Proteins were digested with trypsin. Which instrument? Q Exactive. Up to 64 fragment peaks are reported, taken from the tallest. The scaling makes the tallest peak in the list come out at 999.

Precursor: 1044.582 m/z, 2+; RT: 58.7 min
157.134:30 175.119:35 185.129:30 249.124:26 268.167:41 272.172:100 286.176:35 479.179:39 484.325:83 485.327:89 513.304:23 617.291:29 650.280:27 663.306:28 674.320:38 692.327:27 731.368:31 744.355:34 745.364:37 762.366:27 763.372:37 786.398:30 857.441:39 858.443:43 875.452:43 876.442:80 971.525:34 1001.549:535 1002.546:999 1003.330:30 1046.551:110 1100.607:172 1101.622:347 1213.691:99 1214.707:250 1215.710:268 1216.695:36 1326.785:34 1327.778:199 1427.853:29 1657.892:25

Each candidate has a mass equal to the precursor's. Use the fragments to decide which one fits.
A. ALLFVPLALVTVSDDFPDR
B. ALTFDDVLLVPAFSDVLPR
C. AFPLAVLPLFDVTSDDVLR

Answer B: ALTFDDVLLVPAFSDVLPR. Series b and y, matched ions: 2 for A, 12 for B and 1 for C.

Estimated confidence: 0.99
Fragment annotation: y1 175.119, y2 272.172, y4 484.325, y9 1001.549, y10 1100.607, y11 1213.691, y12 1326.785, b2 185.129, b3 286.176, b6 663.306, b7 762.366, b8 875.452, b3-H2O 268.167, b7-H2O 744.355, b8-H2O 857.441, a2 157.134, internal TFDD 479.179, internal PAFSDV 617.291, b8-H2O 13C 858.443